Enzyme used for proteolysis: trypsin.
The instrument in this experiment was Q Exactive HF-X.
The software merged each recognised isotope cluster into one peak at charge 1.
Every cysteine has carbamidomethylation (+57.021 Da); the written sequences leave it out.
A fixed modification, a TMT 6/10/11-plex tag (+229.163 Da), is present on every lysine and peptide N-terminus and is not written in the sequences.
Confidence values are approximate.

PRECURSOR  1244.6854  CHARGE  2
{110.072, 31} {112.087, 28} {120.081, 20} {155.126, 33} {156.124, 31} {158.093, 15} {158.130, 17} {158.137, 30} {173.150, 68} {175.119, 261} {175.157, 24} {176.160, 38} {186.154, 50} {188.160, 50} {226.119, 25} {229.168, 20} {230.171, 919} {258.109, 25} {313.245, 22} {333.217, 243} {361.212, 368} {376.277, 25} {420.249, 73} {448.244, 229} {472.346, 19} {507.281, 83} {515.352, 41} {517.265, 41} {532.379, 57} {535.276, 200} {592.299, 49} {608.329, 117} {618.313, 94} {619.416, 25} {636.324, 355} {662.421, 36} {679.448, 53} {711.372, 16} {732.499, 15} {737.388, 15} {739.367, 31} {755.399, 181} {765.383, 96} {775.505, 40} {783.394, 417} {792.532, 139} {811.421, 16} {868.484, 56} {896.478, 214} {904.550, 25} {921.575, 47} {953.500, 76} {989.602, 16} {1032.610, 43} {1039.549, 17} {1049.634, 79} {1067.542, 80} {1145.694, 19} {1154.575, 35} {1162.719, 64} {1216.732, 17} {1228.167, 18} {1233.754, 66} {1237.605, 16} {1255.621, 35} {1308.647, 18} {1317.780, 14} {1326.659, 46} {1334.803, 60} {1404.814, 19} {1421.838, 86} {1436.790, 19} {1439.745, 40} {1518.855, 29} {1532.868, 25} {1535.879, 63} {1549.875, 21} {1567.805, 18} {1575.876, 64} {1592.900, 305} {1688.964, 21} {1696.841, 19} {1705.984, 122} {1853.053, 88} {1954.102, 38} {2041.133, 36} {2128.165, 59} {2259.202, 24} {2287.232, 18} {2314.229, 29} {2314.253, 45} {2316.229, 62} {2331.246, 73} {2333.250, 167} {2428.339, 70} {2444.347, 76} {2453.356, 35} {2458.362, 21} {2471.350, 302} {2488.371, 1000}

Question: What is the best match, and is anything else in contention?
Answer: MSSTFIGNSTAIQELFKR
Reliability: 99%

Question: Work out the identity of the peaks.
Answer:
112.09,imm(R-NH3)
120.08,imm(F)
158.09,y(1)-NH3
175.12,y(1)
230.17,intact tag
258.11,int QE
333.22,a(1)
361.21,b(1)
420.25,a(2)
448.24,b(2)
507.28,a(3)
515.35,y(2)-NH3
517.27,b(3)-H2O
532.38,y(2)
535.28,b(3)
608.33,a(4)
618.31,b(4)-H2O
636.32,b(4)
662.42,y(3)-NH3
679.45,y(3)
755.40,a(5)
765.38,b(5)-H2O
775.51,y(4)-NH3
783.39,b(5)
792.53,y(4)
868.48,a(6)
896.48,b(6)
904.55,y(5)-NH3
921.58,y(5)
953.50,b(7)
1032.61,y(6)-NH3
1039.55,a(8)
1049.63,y(6)
1067.54,b(8)
1145.69,y(7)-NH3
1154.58,b(9)
1162.72,y(7)
1216.73,y(8)-NH3
1233.75,y(8)
1237.61,b(10)-H2O
1255.62,b(10)
1308.65,b(11)-H2O
1317.78,y(9)-NH3
1326.66,b(11)
1334.80,y(9)
1404.81,y(10)-NH3
1421.84,y(10)
1439.75,b(12)
1518.86,y(11)-NH3
1535.88,y(11)
1567.81,b(13)
1575.88,y(12)-NH3
1592.90,y(12)
1688.96,y(13)-NH3
1696.84,b(14)
1705.98,y(13)
1853.05,y(14)
1954.10,y(15)
2041.13,y(16)
2128.17,y(17)
2314.25,b(17)
2488.37,prec

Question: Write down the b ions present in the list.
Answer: b1, b2, b3, b4, b5, b6, b7, b8, b9, b10, b11, b12, b13, b14 and b17.